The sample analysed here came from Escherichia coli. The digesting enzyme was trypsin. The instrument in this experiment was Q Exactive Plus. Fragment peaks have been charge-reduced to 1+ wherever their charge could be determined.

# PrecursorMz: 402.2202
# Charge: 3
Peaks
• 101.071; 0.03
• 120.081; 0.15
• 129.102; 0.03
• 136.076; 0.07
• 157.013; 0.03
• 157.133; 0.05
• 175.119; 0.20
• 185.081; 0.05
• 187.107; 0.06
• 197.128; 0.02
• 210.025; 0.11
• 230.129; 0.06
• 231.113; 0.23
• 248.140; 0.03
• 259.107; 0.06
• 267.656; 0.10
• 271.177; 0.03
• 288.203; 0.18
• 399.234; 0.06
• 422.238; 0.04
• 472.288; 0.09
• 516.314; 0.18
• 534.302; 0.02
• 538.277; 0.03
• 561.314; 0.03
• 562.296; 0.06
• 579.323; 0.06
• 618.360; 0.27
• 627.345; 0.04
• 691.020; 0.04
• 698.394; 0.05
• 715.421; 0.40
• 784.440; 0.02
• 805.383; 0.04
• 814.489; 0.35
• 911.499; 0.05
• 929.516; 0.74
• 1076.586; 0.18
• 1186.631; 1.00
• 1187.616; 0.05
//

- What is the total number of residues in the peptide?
  The peptide has 10 residues.

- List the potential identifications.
  QFDVSRPSLR (confidence 99%)

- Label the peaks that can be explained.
  a1+ at 101.071, imm(F) at 120.081, y1+ at 175.119, int(VS) at 187.107, a2+ at 248.140, b2-NH3+ at 259.107, y2-NH3+ at 271.177, y2+ at 288.203, y7-NH3++ at 399.234, y4+ at 472.288, y6-NH3+ at 698.394, y6+ at 715.421, y7+ at 814.489, y8-H2O+ at 911.499, y8+ at 929.516, y9+ at 1076.586

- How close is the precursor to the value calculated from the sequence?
  theoretical_mz=402.2193; error=+2.3 ppm.

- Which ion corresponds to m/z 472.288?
  At m/z 472.288: y4+, corresponding to the last 4 residues (PSLR), charge 1+.